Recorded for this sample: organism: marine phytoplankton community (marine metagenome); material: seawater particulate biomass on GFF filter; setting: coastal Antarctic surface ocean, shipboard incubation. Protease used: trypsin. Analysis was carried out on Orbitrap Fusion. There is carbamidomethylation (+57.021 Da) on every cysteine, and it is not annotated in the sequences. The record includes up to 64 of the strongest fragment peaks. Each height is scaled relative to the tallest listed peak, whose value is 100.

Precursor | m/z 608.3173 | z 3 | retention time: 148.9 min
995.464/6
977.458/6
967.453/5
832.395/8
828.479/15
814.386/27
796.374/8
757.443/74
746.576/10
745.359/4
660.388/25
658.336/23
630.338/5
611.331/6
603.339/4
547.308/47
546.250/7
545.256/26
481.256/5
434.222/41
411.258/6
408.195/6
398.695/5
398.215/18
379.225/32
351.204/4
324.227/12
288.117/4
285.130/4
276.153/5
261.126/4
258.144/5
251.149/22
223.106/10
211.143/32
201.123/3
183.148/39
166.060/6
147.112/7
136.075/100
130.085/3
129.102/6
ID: IHFM[+15.9949]LSSYAPIISAEK
Confidence in the match: 0.99
PTMs: oxidation on M4 | Chemical formula: C84H131N19O24S | Calculated monoisotopic mass: 1821.9335 Da | Mass error: -1.9 ppm | Explained intensity: 90% | Bond coverage: 13 of 15 | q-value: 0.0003
Labelled peaks:
ion	m/z
y1-H2O	129.102
y1-NH3	130.085
Imm-Y	136.075
y1	147.112
internal-PI-CO	183.148
internal-LS	201.123
internal-PI	211.143
b2	251.149
y2-H2O	258.144
internal-M[+15.9949]L	261.126
y2	276.153
internal-SAE	288.117
internal-PII	324.227
y7^2	379.225
b3	398.215
internal-FM[+15.9949]L	408.195
internal-PIIS	411.258
y4	434.222
b4-CH4SO	481.256
b4	545.256
y5	547.308
a5	630.338
b5	658.336
y6	660.388
b6	745.359
y7	757.443
b7-H2O	814.386
y8	828.479
b7	832.395
b8-H2O	977.458
b8	995.464